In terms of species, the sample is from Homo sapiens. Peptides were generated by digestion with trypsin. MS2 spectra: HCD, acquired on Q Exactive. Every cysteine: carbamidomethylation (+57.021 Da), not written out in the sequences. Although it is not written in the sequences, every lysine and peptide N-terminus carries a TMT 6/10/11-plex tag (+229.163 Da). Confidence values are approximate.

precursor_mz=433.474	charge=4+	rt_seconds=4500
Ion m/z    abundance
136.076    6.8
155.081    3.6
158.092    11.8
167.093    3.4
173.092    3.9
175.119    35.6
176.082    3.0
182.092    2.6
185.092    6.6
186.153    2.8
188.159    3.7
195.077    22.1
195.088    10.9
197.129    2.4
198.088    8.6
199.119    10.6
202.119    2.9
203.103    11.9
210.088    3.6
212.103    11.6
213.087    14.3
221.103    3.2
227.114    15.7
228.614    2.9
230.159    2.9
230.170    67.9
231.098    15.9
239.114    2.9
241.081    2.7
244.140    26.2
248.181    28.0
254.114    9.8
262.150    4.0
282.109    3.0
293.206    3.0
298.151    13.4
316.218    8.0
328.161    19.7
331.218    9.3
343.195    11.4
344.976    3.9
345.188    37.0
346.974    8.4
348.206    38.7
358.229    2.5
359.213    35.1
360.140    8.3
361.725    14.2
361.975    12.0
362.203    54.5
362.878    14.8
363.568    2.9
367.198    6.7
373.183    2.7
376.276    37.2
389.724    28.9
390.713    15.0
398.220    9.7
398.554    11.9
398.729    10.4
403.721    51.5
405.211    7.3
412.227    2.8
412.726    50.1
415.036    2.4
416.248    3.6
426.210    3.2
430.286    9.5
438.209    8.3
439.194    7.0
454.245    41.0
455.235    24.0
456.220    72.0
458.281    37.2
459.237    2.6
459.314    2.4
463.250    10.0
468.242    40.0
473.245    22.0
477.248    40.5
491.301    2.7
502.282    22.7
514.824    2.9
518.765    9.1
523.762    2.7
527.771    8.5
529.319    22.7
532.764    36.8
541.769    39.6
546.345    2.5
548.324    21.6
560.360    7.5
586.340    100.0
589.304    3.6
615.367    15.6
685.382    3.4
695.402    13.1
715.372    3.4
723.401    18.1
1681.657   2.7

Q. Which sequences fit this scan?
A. EVAGHTEQLQM(+15.99)SR
Confidence: 99%

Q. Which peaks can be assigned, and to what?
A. 175.12 y1, 262.15 y2, 359.21 b1, 458.28 b2, 529.32 b3, 586.34 b4, 723.40 b5, 362.20 b5^2+, 412.73 b6^2+, 477.25 b7^2+, 158.09 y1-NH3, 244.14 y2-H2O, 345.19 y3-CH4SO, 473.25 y4-CH4SO, 403.72 b6-H2O^2+, 468.24 b7-H2O^2+, 532.76 b8-NH3^2+, 589.30 b9-NH3^2+, 331.22 a1, 430.29 a2, 695.40 a5, 230.17 intact tag